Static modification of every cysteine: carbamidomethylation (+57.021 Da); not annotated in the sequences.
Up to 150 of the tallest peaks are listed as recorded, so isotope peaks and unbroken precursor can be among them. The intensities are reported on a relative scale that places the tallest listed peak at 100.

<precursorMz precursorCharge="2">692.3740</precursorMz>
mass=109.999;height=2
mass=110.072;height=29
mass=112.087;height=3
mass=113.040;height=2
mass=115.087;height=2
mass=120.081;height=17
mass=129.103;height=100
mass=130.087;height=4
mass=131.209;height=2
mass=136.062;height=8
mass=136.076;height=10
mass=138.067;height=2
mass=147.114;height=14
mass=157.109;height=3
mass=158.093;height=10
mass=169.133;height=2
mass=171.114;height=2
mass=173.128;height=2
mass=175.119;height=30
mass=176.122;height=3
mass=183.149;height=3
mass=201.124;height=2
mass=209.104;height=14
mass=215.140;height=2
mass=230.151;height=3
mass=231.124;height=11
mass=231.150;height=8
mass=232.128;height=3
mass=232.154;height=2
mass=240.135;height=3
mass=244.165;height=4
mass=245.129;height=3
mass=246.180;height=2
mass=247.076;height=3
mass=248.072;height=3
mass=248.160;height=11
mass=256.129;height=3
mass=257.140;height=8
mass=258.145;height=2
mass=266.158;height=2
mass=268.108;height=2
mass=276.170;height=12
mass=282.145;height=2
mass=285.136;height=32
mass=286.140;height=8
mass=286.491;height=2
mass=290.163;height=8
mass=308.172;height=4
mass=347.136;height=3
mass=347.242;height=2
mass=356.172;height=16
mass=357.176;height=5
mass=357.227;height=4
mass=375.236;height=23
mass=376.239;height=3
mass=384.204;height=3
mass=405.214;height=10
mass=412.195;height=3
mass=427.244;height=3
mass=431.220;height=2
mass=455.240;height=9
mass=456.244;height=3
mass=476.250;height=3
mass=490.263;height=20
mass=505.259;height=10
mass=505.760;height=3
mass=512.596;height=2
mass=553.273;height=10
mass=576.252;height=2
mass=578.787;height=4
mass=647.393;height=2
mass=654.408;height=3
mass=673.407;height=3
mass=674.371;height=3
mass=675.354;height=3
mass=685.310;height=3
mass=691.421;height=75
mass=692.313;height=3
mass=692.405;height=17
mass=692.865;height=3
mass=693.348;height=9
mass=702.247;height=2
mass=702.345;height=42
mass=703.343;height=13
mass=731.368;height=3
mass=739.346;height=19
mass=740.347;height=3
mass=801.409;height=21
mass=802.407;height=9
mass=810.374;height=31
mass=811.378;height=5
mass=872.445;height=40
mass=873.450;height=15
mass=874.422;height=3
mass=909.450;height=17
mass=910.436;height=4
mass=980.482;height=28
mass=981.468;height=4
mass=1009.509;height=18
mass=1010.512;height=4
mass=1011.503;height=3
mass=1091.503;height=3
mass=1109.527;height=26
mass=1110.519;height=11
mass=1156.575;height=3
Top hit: KVFHAVPDDTVR
Reliability: 99%
Mods: none | Formula: C62H98N18O18 | Monoisotopic mass: 1382.7306 Da | Share of listed intensity explained: 37% | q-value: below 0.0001 | From protein: Phospholipase (NCU06342, Q7S9W4) | Protein's organism: Neurospora crassa | Observed mass: 1382.733 Da
What each peak is: 175.12 (y1), 490.26 (y4), 702.35 (y6), 801.41 (y7), 872.45 (y8), 1156.58 (y10), 578.79 (y10++), 375.24 (b3), 1009.51 (b9), 505.26 (b9++), 157.11 (y1-H2O), 158.09 (y1-NH3), 685.31 (y6-NH3), 357.23 (b3-H2O), 347.24 (a3), 308.17 (internal-HAV), 356.17 (internal-FHA), 384.20 (internal-VFH), 455.24 (internal-VFHA), 110.07 (immonium H), 112.09 (immonium R-NH3), 120.08 (immonium F), 176.12 (y1 isotope), 357.18 (internal-FHA isotope), 376.24 (b3 isotope), 456.24 (internal-VFHA isotope), 505.76 (b9++ isotope), 703.34 (y6 isotope), 802.41 (y7 isotope), 873.45 (y8 isotope), 1010.51 (b9 isotope)

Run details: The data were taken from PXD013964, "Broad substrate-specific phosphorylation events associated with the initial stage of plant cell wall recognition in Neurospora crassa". Origin (species): Neurospora crassa. Sample conditions: strain: FGSC 2489; genotype: wild type; medium: Vogel's salts, pre-grown on 2% sucrose; treatment: D-galacturonic acid + L-rhamnose; dose: 1 mM each; time: 2 minute. Digestion: trypsin. Spectrometer: Q Exactive.